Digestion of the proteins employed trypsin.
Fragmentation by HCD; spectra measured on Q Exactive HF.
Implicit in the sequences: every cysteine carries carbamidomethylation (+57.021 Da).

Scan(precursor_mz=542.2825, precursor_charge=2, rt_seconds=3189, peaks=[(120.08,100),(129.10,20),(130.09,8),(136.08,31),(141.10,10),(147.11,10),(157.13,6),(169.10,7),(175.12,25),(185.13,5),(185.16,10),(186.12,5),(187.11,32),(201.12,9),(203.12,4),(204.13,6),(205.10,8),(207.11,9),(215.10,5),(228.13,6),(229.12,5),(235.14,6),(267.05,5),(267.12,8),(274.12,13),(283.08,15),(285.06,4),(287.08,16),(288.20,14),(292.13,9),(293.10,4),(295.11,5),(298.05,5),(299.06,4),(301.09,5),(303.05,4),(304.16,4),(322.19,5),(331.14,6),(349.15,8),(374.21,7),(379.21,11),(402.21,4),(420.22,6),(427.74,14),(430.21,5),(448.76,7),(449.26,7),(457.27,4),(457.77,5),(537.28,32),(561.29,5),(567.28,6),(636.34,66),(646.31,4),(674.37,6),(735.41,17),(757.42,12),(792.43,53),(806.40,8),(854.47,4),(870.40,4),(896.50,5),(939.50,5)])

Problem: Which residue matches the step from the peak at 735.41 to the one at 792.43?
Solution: Difference 57.02, in line with glycine (G) (residue mass 57.02).

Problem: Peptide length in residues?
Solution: 10 residues long.

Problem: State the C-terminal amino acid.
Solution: R = arginine.

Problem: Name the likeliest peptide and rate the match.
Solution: GSFGVVYQAR [high]

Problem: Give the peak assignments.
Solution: 120.08 is imm. F, 136.08 is imm. Y, 175.12 is y1, 205.10 is internal-FG, 274.12 is b3-H2O, 292.13 is b3, 304.16 is internal-FGV, 331.14 is b4-H2O, 349.15 is b4, 374.21 is y3, 430.21 is b5-H2O, 537.28 is y4, 636.34 is y5, 735.41 is y6, 792.43 is y7, 939.50 is y8

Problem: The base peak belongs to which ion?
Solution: The peak at m/z 120.08 belongs to imm. F, i.e. the immonium ion of phenylalanine.

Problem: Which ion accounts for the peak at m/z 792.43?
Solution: m/z: 792.43 | Ion: y7 | Description: the last 7 residues (GVVYQAR), charge 1+